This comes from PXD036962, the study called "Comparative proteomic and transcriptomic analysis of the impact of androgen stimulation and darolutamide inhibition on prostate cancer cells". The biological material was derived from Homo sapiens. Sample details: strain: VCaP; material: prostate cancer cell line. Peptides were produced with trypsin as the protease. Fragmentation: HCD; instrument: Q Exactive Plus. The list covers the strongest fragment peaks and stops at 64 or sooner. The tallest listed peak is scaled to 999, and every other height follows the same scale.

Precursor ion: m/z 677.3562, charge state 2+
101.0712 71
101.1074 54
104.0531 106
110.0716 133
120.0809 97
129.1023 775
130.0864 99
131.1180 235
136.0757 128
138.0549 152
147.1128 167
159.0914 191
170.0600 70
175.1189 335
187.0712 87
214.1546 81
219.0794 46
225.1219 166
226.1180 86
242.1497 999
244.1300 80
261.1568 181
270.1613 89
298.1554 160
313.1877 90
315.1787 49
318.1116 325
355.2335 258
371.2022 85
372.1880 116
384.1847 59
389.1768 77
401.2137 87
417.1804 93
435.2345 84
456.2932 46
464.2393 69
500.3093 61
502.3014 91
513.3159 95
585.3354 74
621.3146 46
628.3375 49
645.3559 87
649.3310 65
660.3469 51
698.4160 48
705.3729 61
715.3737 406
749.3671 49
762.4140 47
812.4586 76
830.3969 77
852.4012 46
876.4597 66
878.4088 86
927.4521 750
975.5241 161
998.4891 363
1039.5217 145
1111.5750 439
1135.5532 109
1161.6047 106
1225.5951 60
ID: KWYNLM(+15.99)IQNK (99%)
Modifications: oxidation on M6; Chemical formula: C62H96N16O16S; Mass error: +5.0 ppm; Explained intensity: 35%; Bonds covered: 8 of 9; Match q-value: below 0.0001; Taxon: Homo sapiens; Measured neutral mass: 1352.698 Da
Peak annotations: 129.1023: y1-H2O, 159.0914: imm W, 261.1568: y2, 147.1128: y1, 975.5241: y8-CH4SO, 298.1554: b2-NH3, 1039.5217: y8, 136.0757: imm Y, 372.1880: y3-NH3, 104.0531: imm M, 1161.6047: y9-CH4SO, 130.0864: y1-NH3, 502.3014: y4, 645.3559: prec-CH4SO++, 371.2022: y3-H2O, 244.1300: y2-NH3, 812.4586: y7-CH4SO, 585.3354: y5-CH4SO, 101.0712: imm Q, 876.4597: y7, 649.3310: y5, 705.3729: b5, 1225.5951: y9, 101.1074: a1, 315.1787: b2, 698.4160: y6-CH4SO, 762.4140: y6, 852.4012: b6
Likely co-fragmented peptide: IQIAPDSGGLPER/2 at m/z 676.86, with 175.1189: y1, 242.1497: b2, 355.2335: b3, 401.2137: y3, 628.3375: y6, 715.3737: y7, 830.3969: y8, 927.4521: y9, 998.4891: y10, 1111.5750: y11